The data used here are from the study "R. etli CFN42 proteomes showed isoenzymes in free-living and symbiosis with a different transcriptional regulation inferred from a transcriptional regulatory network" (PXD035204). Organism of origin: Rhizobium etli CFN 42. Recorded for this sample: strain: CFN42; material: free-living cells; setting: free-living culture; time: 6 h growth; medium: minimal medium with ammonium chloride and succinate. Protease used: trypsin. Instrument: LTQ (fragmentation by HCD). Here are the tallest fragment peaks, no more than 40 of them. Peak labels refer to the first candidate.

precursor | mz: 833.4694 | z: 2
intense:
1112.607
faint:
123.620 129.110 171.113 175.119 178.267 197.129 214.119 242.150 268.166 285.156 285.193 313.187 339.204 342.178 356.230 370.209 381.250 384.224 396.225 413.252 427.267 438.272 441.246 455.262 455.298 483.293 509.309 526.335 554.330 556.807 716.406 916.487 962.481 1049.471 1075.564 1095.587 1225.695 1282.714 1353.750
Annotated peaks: y1+ +R = 175.119, y6+ = 716.406, y8+ +AE = 916.487, y10+ +PV = 1112.607, y10++ = 556.807, y11+ +I = 1225.695, y12+ +G = 1282.714, y13+ +A = 1353.750, b2+ +VA = 171.113, b3+ +A = 242.150, b4+ +A = 313.187, b5+ +A = 384.224, b6+ +G = 441.246, b7+ +I = 554.330, y10-NH3+ = 1095.587, a4+ = 285.193, a5+ = 356.230, a6+ = 413.252, a7+ = 526.335, int. PV = 197.129, int. AAA = 214.119, int. GIP = 268.166, int. AAAA = 285.156, int. AGIP = 339.204, int. IPVA = 381.250, int. QVIN = 455.262
Candidate: VAAAAGIPVAESQVINR
ID confidence: 99%
Runners-up: none found
Elemental formula: C72H124N22O23 | Precursor mass error: +2.0 ppm | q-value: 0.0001 | Taxon: Rhizobium etli | Observed mass: 1664.924 Da | Stretches of unproven order: V1-A2, P8-V9, A10-E11, S12-N16